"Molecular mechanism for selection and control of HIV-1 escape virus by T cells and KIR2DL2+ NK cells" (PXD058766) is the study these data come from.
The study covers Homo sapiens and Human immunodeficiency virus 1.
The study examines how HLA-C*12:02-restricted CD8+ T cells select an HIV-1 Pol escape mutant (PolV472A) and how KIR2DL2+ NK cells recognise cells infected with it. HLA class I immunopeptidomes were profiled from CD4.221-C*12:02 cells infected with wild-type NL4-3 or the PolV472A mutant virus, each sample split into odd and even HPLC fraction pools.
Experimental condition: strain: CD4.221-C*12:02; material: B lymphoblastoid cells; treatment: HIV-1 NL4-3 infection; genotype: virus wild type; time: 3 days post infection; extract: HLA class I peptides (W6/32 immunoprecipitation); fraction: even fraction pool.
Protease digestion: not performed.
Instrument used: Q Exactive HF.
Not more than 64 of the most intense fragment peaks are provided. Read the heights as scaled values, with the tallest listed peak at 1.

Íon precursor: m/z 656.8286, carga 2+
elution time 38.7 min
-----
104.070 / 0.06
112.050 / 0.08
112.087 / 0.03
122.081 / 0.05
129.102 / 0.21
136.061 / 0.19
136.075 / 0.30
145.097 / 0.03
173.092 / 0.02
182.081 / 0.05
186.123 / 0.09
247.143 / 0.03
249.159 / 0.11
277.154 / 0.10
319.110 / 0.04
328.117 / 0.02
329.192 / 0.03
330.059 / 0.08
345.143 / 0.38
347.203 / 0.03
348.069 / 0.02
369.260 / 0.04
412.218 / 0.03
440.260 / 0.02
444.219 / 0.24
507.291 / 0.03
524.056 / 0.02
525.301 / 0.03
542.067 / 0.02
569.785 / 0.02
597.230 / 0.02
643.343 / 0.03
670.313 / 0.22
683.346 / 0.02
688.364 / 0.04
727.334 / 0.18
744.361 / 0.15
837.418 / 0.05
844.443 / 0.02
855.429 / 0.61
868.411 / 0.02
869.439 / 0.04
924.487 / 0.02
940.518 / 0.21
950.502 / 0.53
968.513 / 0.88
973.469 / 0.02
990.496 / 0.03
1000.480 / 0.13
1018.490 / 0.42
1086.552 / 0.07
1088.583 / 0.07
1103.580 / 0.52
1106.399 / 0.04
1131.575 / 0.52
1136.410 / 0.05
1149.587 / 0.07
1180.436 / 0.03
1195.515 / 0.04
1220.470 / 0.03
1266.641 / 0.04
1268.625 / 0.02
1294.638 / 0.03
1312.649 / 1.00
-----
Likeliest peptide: TARDPEGKIYY (very high)
Formula: C59H89N15O19; Calculated monoisotopic mass: 1311.6459 Da; Mass error: -2.5 ppm; Backbone bonds with an ion: 8 of 10; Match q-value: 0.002; Source protein: Histone-lysine N-methyltransferase SETD2 (SETD2, Q9BYW2); Neutral mass: 1311.643 Da; Stretches of unproven order: T1-A2, P5-E6
Peak annotations: 112.087 imm. R-NH3; 136.075 imm. Y; 145.097 a2; 173.092 b2; 182.081 y1; 186.123 internal-GK; 249.159 internal-IY-CO; 277.154 internal-IY; 329.192 b3; 345.143 y2; 412.218 internal-PEGK; 444.219 b4; 525.301 internal-PEGKI; 643.343 y5; 670.313 b6; 688.364 internal-PEGKIY; 727.334 b7; 837.418 b8-H2O; 855.429 b8; 869.439 y7; 940.518 a9; 950.502 b9-H2O; 968.513 b9; 1103.580 a10; 1131.575 b10; 1312.649 prec